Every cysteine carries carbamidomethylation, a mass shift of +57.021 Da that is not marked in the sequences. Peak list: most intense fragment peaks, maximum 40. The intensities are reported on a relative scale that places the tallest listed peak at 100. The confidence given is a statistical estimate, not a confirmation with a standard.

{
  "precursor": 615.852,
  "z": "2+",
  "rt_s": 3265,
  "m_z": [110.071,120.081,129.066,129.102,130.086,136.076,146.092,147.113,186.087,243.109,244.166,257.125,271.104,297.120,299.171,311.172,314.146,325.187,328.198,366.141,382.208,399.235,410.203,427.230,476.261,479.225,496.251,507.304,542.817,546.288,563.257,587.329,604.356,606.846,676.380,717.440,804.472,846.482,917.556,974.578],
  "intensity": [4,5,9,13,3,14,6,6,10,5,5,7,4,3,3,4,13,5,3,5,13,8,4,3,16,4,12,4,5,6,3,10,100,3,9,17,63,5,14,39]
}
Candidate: AGQGLSIPGFRK
Assignment confidence: 99%
Theoretical neutral mass: 1229.6881 Da; Explained intensity: 77%; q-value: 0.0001; From protein: Trigger factor (tig, A0A857DJN7); Protein positions: 35-46; Measured neutral mass: 1229.689 Da; Order taken from the database: A1-G2, G9-R11
Explained peaks: y1 (147.113), y4 (507.304), y5 (604.356), y6 (717.440), y7 (804.472), y8 (917.556), y9 (974.578), b2 (129.066), b3 (257.125), b4 (314.146), b5 (427.230), y1-H2O (129.102), y1-NH3 (130.086), y5-NH3 (587.329), y10-H2O++ (542.817), b4-NH3 (297.120), b5-NH3 (410.203), b6-H2O (496.251), a5 (399.235), prec-H2O++ (606.846), int(GQ) (186.087), int(GQG) (243.109), int(QGL) (299.171), immonium F (120.081)

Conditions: The specimen is from Dehalobacter restrictus. Protease for the digest: trypsin. Instrument: Orbitrap Exploris 480; fragmentation: HCD.